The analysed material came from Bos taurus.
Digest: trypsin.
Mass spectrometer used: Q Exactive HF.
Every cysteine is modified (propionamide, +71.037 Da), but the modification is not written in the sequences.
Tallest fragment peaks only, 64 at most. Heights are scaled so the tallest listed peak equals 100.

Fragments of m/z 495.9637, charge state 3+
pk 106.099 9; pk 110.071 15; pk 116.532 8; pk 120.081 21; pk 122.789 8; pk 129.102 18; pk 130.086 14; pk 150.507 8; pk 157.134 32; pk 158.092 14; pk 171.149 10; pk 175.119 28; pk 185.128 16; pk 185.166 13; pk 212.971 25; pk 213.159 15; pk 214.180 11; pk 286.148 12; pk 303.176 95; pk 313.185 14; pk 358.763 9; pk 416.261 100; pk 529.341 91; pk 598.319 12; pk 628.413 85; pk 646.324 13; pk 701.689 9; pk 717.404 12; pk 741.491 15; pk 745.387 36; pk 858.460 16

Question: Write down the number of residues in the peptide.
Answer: Peptide length = 14 residues.

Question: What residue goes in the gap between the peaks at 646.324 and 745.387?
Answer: Gap of 99.063 observed, consistent with residue mass 99.068 for valine (V).

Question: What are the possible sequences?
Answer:
1. ALQFADVIVLLGAR (99%)

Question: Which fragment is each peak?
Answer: imm F 120.081 | a2 157.134 | y1-NH3 158.092 | y1 175.119 | b2 185.128 | int VI-CO 185.166 | int VI 213.159 | y3-NH3 286.148 | y3 303.176 | b3 313.185 | y4 416.261 | y5 529.341 | y6 628.413 | b6 646.324 | y7 741.491 | b7 745.387 | b8 858.460

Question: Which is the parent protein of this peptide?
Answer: 2-hydroxyacyl-CoA lyase 1 (HACL1, F1MVP8), residues 272 to 285.